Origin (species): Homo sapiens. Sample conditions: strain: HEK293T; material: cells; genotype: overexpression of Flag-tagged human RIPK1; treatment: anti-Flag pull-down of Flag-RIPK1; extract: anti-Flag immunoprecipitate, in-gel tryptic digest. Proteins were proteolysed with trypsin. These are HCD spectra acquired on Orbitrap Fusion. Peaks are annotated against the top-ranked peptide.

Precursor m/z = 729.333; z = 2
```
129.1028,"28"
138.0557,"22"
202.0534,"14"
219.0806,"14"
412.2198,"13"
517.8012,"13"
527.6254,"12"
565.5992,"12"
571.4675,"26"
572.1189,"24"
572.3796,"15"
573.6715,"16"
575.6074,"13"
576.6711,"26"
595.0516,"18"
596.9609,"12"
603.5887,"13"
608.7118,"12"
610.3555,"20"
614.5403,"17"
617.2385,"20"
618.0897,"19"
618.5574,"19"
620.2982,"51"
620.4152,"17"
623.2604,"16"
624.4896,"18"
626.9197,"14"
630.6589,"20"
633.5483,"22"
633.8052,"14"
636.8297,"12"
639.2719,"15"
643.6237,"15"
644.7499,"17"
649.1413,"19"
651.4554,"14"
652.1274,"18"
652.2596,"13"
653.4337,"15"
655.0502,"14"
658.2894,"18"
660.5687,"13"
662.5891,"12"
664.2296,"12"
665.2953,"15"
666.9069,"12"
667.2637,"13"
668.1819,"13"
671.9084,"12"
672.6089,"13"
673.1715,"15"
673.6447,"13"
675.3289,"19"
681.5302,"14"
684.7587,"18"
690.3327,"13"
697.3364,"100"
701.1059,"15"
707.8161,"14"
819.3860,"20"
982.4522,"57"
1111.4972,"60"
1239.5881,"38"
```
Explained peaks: y6 819.3860, y7 982.4522, y8 1111.4972, y9 1239.5881, y9 2+ 620.2982, b2 219.0806, y1-H2O 129.1028, b4-CH4SO 412.2198, parent-CH4SO 2+ 697.3364
Match: AM[Oxidation]KEYEEEERK, firm
PTMs: oxidation on M2 | Molecular formula: C60H96N16O24S | Monoisotopic mass: 1456.6504 Da | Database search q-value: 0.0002 | Protein: Hsp90 co-chaperone Cdc37 (CDC37, Q16543) | Residues the ladder does not order: A1-M2, E6-K11